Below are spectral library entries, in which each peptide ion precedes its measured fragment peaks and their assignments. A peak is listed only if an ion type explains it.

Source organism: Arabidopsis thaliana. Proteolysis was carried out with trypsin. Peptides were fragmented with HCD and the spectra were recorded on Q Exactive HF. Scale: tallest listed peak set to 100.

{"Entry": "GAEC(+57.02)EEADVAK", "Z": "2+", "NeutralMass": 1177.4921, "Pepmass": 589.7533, "mzs": [1050.430, 921.394, 761.363, 632.324, 503.284, 317.219, 258.109, 147.112, 129.102, 129.066, 102.055, 101.071], "intensities": [22.09, 38.68, 93.77, 37.29, 28.03, 30.66, 25.28, 45.09, 33.43, 100.00, 37.31, 84.39], "annotation": ["y9", "y8", "y7", "y6", "y5", "y3", "b3", "y1", "y1-H2O", "b2", "Imm-E", "a2"]}
How sure: near certain, 99%